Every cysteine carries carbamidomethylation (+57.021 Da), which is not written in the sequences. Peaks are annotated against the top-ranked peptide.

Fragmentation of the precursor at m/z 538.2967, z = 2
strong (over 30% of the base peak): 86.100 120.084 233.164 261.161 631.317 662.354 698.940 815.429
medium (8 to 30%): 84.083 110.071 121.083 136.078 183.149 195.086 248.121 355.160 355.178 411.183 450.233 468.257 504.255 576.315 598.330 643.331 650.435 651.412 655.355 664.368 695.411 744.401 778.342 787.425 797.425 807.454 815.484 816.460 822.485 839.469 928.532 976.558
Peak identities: y4 = 355.178; y5 = 468.257; y6 = 631.317; y7 = 744.401; y8 = 815.429; y9 = 928.532; b2 = 261.161; a2 = 233.164; int. HG = 195.086; immonium H = 110.071; immonium F = 120.084; immonium Y = 136.078
ID: FLALYLHGAA (confident)
Modified residues: none; Theoretical neutral mass: 1074.5862 Da; Mass error: -6.8 ppm; Share of listed intensity explained: 47%; Bond coverage: 6 of 9; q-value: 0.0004

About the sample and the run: The analysed material came from Homo sapiens. Sample conditions: strain: 201B7 induced pluripotent stem cell line (passage 32); material: cell lysate tryptic digest. Protease: trypsin. Measured on TripleTOF 5600.